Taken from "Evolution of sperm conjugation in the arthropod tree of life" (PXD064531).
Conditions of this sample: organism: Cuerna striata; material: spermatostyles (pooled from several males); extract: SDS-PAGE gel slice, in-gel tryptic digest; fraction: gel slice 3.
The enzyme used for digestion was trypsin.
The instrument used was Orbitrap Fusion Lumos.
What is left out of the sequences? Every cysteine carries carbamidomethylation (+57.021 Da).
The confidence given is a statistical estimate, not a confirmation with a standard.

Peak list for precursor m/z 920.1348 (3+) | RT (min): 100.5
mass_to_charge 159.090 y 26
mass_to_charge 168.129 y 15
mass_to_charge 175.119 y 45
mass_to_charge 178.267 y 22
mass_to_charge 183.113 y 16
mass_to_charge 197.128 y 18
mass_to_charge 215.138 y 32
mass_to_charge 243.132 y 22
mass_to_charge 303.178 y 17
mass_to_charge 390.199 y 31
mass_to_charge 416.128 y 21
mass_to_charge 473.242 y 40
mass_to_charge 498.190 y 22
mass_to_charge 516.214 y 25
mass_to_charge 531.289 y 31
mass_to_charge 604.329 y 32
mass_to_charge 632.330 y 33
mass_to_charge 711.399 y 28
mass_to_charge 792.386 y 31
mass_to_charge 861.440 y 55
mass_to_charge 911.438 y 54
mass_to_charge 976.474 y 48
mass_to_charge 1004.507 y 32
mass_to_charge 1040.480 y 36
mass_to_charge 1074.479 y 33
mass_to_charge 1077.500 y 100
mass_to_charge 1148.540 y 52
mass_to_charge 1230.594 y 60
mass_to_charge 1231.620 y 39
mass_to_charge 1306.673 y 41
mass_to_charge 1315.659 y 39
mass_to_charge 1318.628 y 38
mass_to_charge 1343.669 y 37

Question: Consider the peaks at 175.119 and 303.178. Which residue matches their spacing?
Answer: A gap of 128.059 fits glutamine (Q), residue mass 128.059.

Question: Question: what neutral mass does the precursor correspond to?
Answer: 2757.383 Da, calculated as (m/z − 1.00728) × 3.

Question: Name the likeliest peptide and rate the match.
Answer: VFEMGPHLYVGLPGLATDTQTVEQR
Posterior probability: 0.90

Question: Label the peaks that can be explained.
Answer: 1077.500 -> y9; 1230.594 -> b11; 861.440 -> y7; 911.438 -> b8; 1148.540 -> y10; 976.474 -> y8; 175.119 -> y1; 1343.669 -> b12; 632.330 -> y5; 531.289 -> y4; 303.178 -> y2

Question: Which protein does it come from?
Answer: Proteasome subunit beta (g.23725, A0A1B6GER5, Cuerna arida), residues 42 to 66.

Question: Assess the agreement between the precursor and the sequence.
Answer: The deviation from the calculated m/z of 920.1338 is +1.1 ppm.

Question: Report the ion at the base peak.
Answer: The m/z 1077.500 peak is y9, meaning the last 9 residues (TDTQTVEQR), charge 1+.